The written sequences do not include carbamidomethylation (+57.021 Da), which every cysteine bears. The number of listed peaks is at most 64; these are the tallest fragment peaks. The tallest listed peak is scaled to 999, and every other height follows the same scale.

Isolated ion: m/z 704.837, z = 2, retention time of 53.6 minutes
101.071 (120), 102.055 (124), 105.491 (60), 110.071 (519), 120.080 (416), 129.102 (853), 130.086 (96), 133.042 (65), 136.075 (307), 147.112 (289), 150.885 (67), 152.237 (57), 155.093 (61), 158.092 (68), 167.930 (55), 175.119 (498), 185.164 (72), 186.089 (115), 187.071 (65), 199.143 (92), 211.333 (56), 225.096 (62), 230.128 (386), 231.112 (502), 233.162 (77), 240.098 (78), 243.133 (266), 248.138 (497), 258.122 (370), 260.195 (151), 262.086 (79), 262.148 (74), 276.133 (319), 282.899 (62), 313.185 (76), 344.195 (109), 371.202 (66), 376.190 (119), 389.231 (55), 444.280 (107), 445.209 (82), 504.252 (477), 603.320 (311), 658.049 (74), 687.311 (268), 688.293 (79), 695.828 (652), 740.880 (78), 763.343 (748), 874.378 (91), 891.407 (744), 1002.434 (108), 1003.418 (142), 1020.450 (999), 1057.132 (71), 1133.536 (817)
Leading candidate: QFIEQCVQNSR
Confidence: 99%
Other contenders: none in contention
Theoretical neutral mass: 1407.6565 Da; Explained intensity: 61%; Cleavages seen: 9 of 10; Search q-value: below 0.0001; Measured neutral mass: 1407.659 Da
Assignments: 175.119 y1, 262.148 y2, 376.190 y3, 504.252 y4, 603.320 y5, 763.343 y6, 891.407 y7, 1020.450 y8, 1133.536 y9, 276.133 b2, 158.092 y1-NH3, 874.378 y7-NH3, 1002.434 y8-H2O, 1003.418 y8-NH3, 258.122 b2-H2O, 371.202 b3-H2O, 101.071 a1, 248.138 a2, 695.828 precursor-H2O^2, 243.133 IE internal, 102.055 imm E, 120.080 imm F, 133.042 imm C(cam)

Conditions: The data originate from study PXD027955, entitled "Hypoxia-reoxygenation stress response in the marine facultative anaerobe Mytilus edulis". Species sampled: Mytilus edulis. Recorded for this sample: material: digestive gland mitochondria; extract: phosphoprotein enrichment; treatment: hypoxia-reoxygenation (10 min anoxia, 15 min reoxygenation). Enzyme used for proteolysis: trypsin. Spectra were acquired on Q Exactive.